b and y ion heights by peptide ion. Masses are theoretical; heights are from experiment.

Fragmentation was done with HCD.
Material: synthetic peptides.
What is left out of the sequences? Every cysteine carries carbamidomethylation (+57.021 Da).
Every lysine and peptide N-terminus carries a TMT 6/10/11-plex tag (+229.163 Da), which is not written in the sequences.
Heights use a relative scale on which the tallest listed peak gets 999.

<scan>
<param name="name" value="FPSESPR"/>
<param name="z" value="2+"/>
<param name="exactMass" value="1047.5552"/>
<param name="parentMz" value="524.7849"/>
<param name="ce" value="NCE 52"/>
<productMz>175.119 272.172 359.204 377.239 474.291 488.246 561.323 575.278 672.331 690.366 777.398</productMz>
<int>725 397 410 999 82 55 219 82 205 137 14</int>
<assignment>"y1" "y2" "y3" "b1" "b2" "y4" "b3" "y5" "y6" "b4" "b5"</assignment>
</scan>

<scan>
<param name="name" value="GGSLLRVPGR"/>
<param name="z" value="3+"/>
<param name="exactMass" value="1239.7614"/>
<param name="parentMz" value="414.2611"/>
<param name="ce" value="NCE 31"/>
<productMz>165.100 175.119 214.634 232.140 292.685 329.193 344.213 349.227 405.769 407.261 428.262 431.245 449.285 456.795 477.796 505.321 533.832 544.329 584.363 657.413</productMz>
<int>50 300 10 50 30 619 40 40 30 549 390 490 10 150 60 30 350 999 20 150</int>
<assignment>"y3++" "y1" "y4++" "y2" "y5++" "y3" "b2" "y6++" "y7++" "b6++" "y4" "b3" "y8++" "b7++" "y9++" "b8++" "b9++" "b4" "y5" "b5"</assignment>
</scan>

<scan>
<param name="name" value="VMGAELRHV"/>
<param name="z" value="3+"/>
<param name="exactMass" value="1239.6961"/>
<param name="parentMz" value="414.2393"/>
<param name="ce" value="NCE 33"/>
<productMz>118.086 255.145 262.669 327.190 329.239 362.709 391.219 411.246 456.740 460.279 493.786 517.301 524.330 562.316 588.338 653.373 717.380 724.410 781.432 830.464 912.472 986.565</productMz>
<int>140 160 230 70 699 80 30 260 20 280 769 999 549 260 450 370 250 100 180 50 40 20</int>
<assignment>"y1" "y2" "y4++" "y5++" "b1" "y6++" "y7++" "y3" "y8++" "b2" "b7++" "b3" "y4" "b8++" "b4" "y5" "b5" "y6" "y7" "b6" "y8" "b7"</assignment>
</scan>

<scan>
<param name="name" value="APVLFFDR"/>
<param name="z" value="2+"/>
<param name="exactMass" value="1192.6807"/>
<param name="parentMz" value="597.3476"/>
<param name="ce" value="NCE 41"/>
<productMz>175.119 290.146 301.207 398.260 437.214 497.328 584.283 610.413 697.367 757.481 796.435 893.488 904.549 1019.576</productMz>
<int>999 60 569 80 70 420 90 529 110 200 60 529 20 100</int>
<assignment>"y1" "y2" "b1" "b2" "y3" "b3" "y4" "b4" "y5" "b5" "y6" "y7" "b6" "b7"</assignment>
</scan>

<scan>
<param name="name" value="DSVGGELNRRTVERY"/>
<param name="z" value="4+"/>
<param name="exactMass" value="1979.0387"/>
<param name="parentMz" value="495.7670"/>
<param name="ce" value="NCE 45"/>
<productMz>182.081 338.182 345.197 402.895 412.225 432.229 438.576 467.225 505.281 516.946 531.298 545.957 548.295 566.293 579.309 588.319 600.329 645.341 667.341 668.360 696.871 725.381 774.383 823.442</productMz>
<int>40 130 549 50 20 999 20 40 50 10 90 20 50 70 10 130 20 120 90 30 20 40 80 20</int>
<assignment>"y1" "y2" "b1" "y9+++" "y6++" "b2" "b10+++" "y3" "b12+++" "y13+++" "b3" "y14+++" "b13+++" "y4" "b9++" "b4" "b14+++" "b5" "y5" "y10++" "y11++" "y12++" "b6" "y6"</assignment>
</scan>